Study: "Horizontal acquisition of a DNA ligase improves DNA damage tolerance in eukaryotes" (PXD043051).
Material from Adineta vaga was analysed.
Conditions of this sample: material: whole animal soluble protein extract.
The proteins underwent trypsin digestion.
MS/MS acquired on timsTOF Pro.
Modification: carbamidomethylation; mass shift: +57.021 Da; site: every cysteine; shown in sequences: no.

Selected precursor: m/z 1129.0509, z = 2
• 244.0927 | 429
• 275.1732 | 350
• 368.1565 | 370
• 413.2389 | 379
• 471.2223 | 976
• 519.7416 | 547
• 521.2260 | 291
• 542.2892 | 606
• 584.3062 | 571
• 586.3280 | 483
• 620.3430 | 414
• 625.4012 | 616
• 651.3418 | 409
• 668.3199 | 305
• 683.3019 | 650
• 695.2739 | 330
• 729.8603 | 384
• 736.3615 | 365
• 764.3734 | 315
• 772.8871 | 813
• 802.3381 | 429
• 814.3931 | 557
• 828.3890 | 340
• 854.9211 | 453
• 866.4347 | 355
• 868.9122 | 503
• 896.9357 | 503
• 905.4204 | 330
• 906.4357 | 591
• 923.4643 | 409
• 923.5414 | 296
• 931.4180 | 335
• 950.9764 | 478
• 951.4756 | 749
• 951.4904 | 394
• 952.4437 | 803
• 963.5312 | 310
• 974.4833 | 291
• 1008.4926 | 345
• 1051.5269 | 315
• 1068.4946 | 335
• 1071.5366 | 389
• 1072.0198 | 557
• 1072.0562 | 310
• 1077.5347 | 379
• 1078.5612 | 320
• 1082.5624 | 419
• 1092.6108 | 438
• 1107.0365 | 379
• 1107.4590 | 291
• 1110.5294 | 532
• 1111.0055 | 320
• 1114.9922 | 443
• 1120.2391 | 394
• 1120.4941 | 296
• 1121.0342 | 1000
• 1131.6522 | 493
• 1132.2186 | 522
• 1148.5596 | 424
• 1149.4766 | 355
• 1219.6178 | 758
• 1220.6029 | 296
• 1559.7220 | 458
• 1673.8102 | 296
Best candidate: DQNLVETHTAPISCAVYNPK - probable, 90%
PTMs: only the fixed ones; Elemental formula: C97H153N27O33S; Mass error: +1.2 ppm; Backbone bonds with an ion: 7 of 19; Observed mass: 2256.087 Da
Assigned peaks: b2 = 244.0927, b4 = 471.2223, y5 = 620.3430, b16++ = 868.9122, y9 = 1051.5269, y19++ = 1071.5366, y11 = 1219.6178